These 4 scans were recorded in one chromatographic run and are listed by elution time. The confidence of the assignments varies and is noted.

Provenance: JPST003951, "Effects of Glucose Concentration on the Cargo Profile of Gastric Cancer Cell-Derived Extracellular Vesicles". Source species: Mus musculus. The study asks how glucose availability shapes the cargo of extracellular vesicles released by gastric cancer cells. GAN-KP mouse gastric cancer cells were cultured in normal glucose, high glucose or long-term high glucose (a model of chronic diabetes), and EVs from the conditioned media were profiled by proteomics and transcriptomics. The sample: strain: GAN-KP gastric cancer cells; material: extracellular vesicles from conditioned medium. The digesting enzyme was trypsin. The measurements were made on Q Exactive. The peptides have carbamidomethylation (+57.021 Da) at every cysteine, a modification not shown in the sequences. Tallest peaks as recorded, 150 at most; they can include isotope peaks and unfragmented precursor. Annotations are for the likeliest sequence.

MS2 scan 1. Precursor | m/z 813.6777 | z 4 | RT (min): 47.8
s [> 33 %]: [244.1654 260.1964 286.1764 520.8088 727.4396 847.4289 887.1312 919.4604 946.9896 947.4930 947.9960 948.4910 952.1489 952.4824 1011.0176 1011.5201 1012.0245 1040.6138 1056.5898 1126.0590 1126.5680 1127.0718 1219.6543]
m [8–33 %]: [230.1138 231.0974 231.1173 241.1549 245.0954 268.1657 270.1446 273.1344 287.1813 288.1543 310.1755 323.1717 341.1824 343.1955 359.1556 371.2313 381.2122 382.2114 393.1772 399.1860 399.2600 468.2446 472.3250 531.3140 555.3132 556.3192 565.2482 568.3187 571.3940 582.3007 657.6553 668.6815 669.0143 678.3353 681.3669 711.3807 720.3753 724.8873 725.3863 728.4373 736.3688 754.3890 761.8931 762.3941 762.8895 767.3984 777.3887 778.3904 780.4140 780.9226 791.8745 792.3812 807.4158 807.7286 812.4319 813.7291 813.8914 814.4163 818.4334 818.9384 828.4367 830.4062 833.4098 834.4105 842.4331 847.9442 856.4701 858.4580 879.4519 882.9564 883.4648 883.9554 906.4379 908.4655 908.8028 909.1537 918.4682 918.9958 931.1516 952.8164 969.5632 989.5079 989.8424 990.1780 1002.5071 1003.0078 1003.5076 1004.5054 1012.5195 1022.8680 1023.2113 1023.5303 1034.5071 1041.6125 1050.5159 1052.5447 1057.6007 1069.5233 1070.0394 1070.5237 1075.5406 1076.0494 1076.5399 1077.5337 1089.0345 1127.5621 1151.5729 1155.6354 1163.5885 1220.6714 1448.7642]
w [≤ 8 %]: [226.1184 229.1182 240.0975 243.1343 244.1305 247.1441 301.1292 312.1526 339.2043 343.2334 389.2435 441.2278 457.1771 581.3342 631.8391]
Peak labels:
y2 +LK 260.20
y3 +E 389.24
y5 +AA 531.31
y7 +PV 727.44
y8 +E 856.47
y9 +L 969.56
y10 +S 1056.59
y11 +Y 1219.65
y14++ +PDK 780.41
y27+++ 989.51
b3 +SVV 286.18
b4 +L 399.26
b7 +MSH 754.39
b14 1448.76
b14++ 724.89
b23+++ 842.43
y3-H2O 371.23
b3-H2O 268.17
PVAA internal 339.20
PDK internal 341.18
PM(ox)PD internal 457.18
PVAAE internal 468.24
b3 M+1 287.18
y7 M+1 728.44
y14++ M+1 780.92
y27+++ M+1 989.84
y27+++ M+2 990.18
y10 M+1 1057.60
Best candidate: SVVLMSHLGRPDGVPM(ox)PDKYSLEPVAAELK
Est. probability: 90%
Taxon: Mus musculus

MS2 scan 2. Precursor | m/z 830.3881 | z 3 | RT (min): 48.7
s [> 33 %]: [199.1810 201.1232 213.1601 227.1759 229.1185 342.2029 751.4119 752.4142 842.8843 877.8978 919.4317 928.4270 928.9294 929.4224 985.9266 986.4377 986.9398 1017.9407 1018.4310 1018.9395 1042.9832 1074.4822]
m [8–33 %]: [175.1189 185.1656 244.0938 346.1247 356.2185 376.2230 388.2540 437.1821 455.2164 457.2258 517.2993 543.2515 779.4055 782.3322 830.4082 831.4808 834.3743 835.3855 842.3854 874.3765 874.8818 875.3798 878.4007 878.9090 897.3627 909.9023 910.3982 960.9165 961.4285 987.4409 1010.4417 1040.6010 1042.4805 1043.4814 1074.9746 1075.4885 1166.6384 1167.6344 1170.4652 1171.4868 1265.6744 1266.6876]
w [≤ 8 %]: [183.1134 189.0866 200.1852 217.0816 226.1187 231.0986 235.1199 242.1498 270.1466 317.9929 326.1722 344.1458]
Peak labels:
y1 +R 175.12
y14++ 874.38
y15++ +A 909.90
y17++ +DT 1017.94
y18++ +L 1074.48
b2 +LD 229.12
b3 +I 342.20
y14-CH4SO++ 842.39
y15-CH4SO++ 877.90
y18-CH4SO++ 1042.48
a2 201.12
y14-CH4SO++ M+1 842.88
y14++ M+1 874.88
y14++ M+2 875.38
y15-CH4SO++ M+1 878.40
y15-CH4SO++ M+2 878.91
y15++ M+1 910.40
y18++ M+1 1074.97
Best candidate: LDILDTAGQEEFGAMREQYM(ox)R
Est. probability: 50%
Could also be: LDILDTAGQEEFGAM(ox)REQYMR, probability 40%
Localization is not certain.

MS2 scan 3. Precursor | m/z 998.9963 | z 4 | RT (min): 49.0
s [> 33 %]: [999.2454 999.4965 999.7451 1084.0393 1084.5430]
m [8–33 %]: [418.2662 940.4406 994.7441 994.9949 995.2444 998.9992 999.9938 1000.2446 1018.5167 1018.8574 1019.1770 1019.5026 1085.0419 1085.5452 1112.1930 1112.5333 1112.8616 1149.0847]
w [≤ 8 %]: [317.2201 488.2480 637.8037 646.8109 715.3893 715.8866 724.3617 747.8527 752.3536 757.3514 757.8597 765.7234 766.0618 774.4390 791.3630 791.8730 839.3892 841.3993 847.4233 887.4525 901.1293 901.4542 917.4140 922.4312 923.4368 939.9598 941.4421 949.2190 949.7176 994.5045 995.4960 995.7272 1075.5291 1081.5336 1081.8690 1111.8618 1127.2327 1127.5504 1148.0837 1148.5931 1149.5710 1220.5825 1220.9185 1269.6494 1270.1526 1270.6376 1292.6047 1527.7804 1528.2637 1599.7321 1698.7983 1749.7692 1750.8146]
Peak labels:
y3 +AVK 317.22
y4 +T 418.27
y7 +NIE 774.44
y13++ 715.39
y19++ 1084.04
y20++ +K 1148.08
y20+++ 765.72
y23++ +GSV 1269.65
y24+++ +Y 901.13
y28+++ 1018.52
b7 752.35
b8 +S 839.39
b9 +T 940.44
b13 1292.60
b13++ 646.81
b16 +YGS 1599.73
b17 +V 1698.80
b31+++ 1111.86
b32+++ +I 1149.57
y14-NH3 1527.78
y19-NH3++ 1075.53
b9-H2O 922.43
b13-H2O++ 637.80
b15-H2O++ 747.85
b16-H2O++ 791.36
a7 724.36
precursor-H2O++++ 994.50
precursor-NH3++++ 994.74
precursor++++ 999.00
y13++ M+1 715.89
y20+++ M+1 766.06
b9-H2O M+1 923.44
b9 M+1 941.44
precursor-NH3++++ M+1 994.99
precursor-NH3++++ M+2 995.24
precursor-NH3++++ M+3 995.50
precursor++++ M+1 999.25
precursor++++ M+2 999.50
precursor++++ M+3 999.75
y28+++ M+1 1018.86
y19++ M+1 1084.54
y19++ M+2 1085.04
y19++ M+3 1085.55
b31+++ M+1 1112.19
b31+++ M+2 1112.53
b31+++ M+3 1112.86
y20++ M+1 1148.59
y20++ M+2 1149.08
y23++ M+1 1270.15
Best candidate: LSLEGDHSTPPSAYGSVKPYTNFDAERDALNIETAVK
Est. probability: 90%
Taxon: Mus musculus

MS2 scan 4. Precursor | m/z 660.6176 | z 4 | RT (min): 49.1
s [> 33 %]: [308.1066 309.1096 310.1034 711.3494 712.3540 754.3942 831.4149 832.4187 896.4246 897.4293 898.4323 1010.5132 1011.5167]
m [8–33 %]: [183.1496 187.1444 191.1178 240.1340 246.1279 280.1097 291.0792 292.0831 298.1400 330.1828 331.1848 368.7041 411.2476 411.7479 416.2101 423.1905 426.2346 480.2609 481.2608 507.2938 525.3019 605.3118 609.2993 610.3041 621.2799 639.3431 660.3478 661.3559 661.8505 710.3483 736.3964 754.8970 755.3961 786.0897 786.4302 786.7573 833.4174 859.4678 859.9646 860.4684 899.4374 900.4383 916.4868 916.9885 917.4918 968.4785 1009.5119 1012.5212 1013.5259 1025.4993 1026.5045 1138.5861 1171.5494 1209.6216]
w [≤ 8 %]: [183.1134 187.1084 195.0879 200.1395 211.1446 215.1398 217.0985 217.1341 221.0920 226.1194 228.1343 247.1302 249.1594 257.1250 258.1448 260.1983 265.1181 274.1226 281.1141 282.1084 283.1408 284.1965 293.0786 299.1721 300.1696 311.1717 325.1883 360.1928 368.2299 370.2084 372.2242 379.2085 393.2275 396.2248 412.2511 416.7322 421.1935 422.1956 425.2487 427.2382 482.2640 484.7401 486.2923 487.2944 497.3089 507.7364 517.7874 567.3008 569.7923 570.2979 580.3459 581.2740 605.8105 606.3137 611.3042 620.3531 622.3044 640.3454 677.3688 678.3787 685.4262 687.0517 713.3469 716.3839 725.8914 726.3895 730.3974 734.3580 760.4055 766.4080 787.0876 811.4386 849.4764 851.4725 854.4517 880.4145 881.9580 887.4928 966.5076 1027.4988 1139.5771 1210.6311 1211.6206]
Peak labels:
y6 621.28
y7 +L 734.36
y8 +P 831.41
y8++ 416.21
y9 +H 968.48
y9++ 484.74
y10 +G 1025.50
y11 +L 1138.59
y11++ 569.79
y12 +A 1209.62
y12++ 605.31
y15++ +GAI 725.89
y16++ +G 754.39
y18++ +PL 859.47
y19++ +N 916.49
y21+++ +KV 687.05
y24+++ +PAE 786.09
b3 +LGI 284.20
y5-NH3++ 274.12
LGG internal 228.13
PAE internal 298.14
LGGA internal 299.17
VNP internal 311.17
NPL internal 325.19
ALGH internal 379.21
PLGGA internal 396.22
PAEK internal 426.23
PAEKV internal 525.30
PAEKVN internal 639.34
PAEK internal M+1 427.24
y11++ M+1 570.30
y12++ M+1 605.81
y12++ M+2 606.31
PAEKVN internal M+1 640.35
y15++ M+1 726.39
y16++ M+1 754.90
y16++ M+2 755.40
y24+++ M+1 786.43
y8 M+1 832.42
y8 M+2 833.42
y18++ M+1 859.96
y18++ M+2 860.47
y19++ M+1 916.99
y19++ M+2 917.49
y10 M+1 1026.50
y10 M+2 1027.50
y12 M+1 1210.63
Best candidate: LGIPAEKVNPLGGAIALGHPLGCTGAR
Est. probability: 90%